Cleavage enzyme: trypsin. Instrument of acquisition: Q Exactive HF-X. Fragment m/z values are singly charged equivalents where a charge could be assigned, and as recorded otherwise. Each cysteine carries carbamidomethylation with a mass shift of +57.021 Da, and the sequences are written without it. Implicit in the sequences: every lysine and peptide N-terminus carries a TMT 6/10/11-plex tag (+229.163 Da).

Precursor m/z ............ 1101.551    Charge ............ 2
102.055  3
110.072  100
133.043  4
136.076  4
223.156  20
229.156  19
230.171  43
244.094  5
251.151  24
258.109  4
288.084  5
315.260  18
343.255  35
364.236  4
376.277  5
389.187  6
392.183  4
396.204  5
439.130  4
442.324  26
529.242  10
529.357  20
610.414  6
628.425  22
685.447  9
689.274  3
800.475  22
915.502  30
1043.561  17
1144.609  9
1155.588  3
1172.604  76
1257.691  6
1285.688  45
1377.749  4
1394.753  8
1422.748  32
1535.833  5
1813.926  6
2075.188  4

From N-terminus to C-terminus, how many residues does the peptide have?
The peptide is 17 residues long.

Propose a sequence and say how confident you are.
IVSVGDDQEIHIYDCPI (99%)

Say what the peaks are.
  110.072 Imm-H
  1172.604 b9
  1285.688 b10
  230.171 tag ion
  343.255 b1
  1422.748 b11
  915.502 b7
  442.324 b2
  251.151 int(IH)
  628.425 b4
  800.475 b6
  529.357 b3
  223.156 int(IH-CO)
  229.156 y2
  315.260 a1
  1043.561 b8
  529.242 int(HIYD)
  1144.609 a9
  685.447 b5
  1394.753 a11
  1257.691 a10
  1813.926 b14
  610.414 b4-H2O
  389.187 y3
  1535.833 b12
  288.084 int(GDD)
  244.094 int(DQ)
  136.076 Imm-Y
  133.043 Imm-C(cam)
  258.109 int(QE)
  439.130 int(YDC)
  364.236 int(IHI)
  392.183 int(IYD)
  1155.588 b9-NH3
  102.055 Imm-E

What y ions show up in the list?
y2 and y3.

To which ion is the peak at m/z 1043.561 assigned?
You are looking at b8 at m/z 1043.561, which corresponds to the first 8 residues (IVSVGDDQ), charge 1+.